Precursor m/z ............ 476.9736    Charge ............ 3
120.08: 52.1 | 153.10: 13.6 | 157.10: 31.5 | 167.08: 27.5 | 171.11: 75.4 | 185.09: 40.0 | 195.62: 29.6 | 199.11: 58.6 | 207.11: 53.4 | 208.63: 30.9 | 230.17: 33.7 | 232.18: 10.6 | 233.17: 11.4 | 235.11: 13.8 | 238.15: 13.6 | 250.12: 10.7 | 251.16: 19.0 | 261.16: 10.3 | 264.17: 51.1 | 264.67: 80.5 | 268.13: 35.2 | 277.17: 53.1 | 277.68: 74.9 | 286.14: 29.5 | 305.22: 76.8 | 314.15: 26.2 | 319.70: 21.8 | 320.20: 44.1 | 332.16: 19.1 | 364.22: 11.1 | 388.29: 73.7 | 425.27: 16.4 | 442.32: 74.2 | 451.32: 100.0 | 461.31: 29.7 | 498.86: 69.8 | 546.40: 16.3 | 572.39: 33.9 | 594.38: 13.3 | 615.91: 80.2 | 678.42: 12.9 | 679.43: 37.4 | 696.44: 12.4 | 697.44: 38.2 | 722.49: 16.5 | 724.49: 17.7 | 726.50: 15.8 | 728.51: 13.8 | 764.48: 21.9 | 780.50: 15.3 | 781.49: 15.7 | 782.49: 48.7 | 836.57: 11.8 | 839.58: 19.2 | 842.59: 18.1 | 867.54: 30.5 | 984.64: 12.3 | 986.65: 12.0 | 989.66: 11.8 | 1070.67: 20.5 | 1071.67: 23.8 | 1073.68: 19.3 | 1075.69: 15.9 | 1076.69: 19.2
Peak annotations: 451.32 [y1 +K(+304.21)], 442.32 [y2++ +K(+304.21)], 498.86 [y3++ +L], 572.39 [y4++ +F], 615.91 [y5++ +S], 199.11 [b2 +TP], 286.14 [b3 +S], 268.13 [b3-H2O], 171.11 [a2], 314.15 [internal PSF-H2O], 332.16 [internal PSF], 780.50 [internal SFLK(+304.21)], 120.08 [immonium F], 305.22 [whole tag]
Proposed sequence: TPSFLK(+304.21)K(+304.21)
Chance of being right: 98%
Mods: a TMTpro tag on K6 and a TMTpro tag on K7; Bond coverage: 5 of 6

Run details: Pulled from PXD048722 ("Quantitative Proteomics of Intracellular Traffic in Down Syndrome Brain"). The specimen is from Mus musculus. The sample: strain: Ts65Dn x B6C3F1 offspring; material: cerebral cortex synaptic fraction; extract: Triton-insoluble synaptic fraction. The digest was prepared with trypsin. Spectra were acquired on Orbitrap Fusion.